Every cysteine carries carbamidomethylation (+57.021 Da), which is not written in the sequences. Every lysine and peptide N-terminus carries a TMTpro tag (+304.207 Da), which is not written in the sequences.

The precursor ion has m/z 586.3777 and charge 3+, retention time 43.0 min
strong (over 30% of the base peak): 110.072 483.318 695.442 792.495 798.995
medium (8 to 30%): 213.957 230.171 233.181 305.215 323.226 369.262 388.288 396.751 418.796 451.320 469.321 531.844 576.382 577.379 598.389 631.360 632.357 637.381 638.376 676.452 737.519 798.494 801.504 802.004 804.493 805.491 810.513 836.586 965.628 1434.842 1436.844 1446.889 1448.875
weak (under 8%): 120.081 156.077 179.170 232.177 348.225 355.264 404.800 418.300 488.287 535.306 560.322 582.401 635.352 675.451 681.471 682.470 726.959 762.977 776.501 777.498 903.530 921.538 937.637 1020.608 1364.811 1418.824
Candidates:
- KVEPPFK (99%)
Mods: only the fixed ones
Bonds covered: 6 of 6
From protein: Ribosomal protein S6 kinase beta-1 (RPS6KB1, P23443)
Position in protein: 364-370
Species: Homo sapiens
Precursor neutral mass: 1756.111 Da
Residues whose order the peaks leave open: none
Peak identities: 451.320 y1+; 598.389 y2+; 695.442 y3+; 348.225 y3++; 792.495 y4+; 396.751 y4++; 921.538 y5+; 1020.608 y6+; 737.519 b1+; 369.262 b1++; 836.586 b2+; 418.796 b2++; 965.628 b3+; 483.318 b3++; 531.844 b4++; 903.530 y5-H2O+; 937.637 a3+; 120.081 Imm-F; 305.215 intact tag

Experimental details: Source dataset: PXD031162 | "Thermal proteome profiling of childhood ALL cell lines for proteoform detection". Sampled organism(s): Homo sapiens. Experimental condition: material: cells; health: childhood B cell precursor acute lymphoblastic leukemia; extract: soluble protein after heat treatment; fraction: 55. The digestion used trypsin. Tandem mass spectra were obtained on Q Exactive HF by means of HCD fragmentation.